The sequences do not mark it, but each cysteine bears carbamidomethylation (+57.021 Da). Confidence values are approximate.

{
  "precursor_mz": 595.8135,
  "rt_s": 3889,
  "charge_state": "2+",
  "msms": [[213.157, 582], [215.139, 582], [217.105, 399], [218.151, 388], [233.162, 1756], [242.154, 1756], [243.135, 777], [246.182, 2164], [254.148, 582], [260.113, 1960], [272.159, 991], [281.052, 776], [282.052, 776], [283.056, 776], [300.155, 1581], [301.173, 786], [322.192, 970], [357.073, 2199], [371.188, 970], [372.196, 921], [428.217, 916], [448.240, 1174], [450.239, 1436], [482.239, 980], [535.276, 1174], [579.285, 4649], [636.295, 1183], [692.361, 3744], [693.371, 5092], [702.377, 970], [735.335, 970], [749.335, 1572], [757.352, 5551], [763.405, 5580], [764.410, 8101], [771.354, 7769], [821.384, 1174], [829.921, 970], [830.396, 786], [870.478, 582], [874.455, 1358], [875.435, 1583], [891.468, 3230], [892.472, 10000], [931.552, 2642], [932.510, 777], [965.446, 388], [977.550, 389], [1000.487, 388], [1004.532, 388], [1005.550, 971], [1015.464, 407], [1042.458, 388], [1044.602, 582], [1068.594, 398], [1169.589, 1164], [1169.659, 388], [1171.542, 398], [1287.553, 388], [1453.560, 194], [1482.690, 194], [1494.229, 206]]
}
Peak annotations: 763.405 [y6]; 579.285 [y4]; 692.361 [y5]; 891.468 [y7]; 300.155 [b3]; 450.239 [y3]; 874.455 [y7-NH3]; 272.159 [a3]; 322.192 [y2]; 371.188 [internal-LEQ]; 428.217 [b4]
Best hit: DAIQALEQFR
Estimated confidence: near certain
Intensity explained: 25%
Cleavages seen: 6 of 9
Precursor neutral mass: 1189.612 Da
Residues the ladder does not order: D1-I3, F9-R10

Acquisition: The analysed material came from Oncorhynchus mykiss. Sample conditions: material: posterior intestinal mucosa; treatment: mock exposure (sterile tryptic soya broth); time: 3 days post exposure; extract: FASP tryptic digest. enzyme=trypsin. Measured on TripleTOF 5600.